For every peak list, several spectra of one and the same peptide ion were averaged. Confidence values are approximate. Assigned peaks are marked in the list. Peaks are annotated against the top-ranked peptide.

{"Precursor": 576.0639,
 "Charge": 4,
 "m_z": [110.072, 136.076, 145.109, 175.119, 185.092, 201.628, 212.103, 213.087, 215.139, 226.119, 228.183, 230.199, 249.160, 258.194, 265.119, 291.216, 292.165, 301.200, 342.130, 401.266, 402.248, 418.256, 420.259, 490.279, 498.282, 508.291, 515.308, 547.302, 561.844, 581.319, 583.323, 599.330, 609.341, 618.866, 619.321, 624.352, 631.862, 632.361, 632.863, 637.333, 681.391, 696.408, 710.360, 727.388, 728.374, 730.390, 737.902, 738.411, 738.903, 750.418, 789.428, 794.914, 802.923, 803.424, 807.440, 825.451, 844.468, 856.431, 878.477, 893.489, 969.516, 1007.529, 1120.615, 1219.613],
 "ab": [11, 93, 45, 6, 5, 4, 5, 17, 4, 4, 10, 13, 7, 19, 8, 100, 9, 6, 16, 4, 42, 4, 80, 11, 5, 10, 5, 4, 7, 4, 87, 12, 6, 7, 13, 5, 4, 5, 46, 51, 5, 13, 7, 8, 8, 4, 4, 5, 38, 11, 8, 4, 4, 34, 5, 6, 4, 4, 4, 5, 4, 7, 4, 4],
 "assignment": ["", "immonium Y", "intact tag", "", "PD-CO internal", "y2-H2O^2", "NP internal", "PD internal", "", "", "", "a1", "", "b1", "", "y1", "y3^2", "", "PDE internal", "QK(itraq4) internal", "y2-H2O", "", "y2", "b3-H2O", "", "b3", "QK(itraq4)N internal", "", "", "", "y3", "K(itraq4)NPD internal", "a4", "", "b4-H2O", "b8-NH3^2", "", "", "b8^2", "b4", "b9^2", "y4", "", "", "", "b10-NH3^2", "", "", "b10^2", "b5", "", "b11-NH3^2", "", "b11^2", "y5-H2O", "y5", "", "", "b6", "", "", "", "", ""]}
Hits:
* (itraq4)-IYSEIQK(itraq4)NPDELYEK(itraq4) (0.99)
Modified residues: an iTRAQ 4-plex tag on the N-terminus, an iTRAQ 4-plex tag on K7 and an iTRAQ 4-plex tag on K15
Elemental formula: C96[13C]9H165N22[15N]3O32
Matched intensity: 83%
Backbone bonds with an ion: 12 of 14
Residues the ladder does not order: Y2-S3, K7-N8

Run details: Material from Plasmodium falciparum was analysed. Ion dissociation was performed by HCD.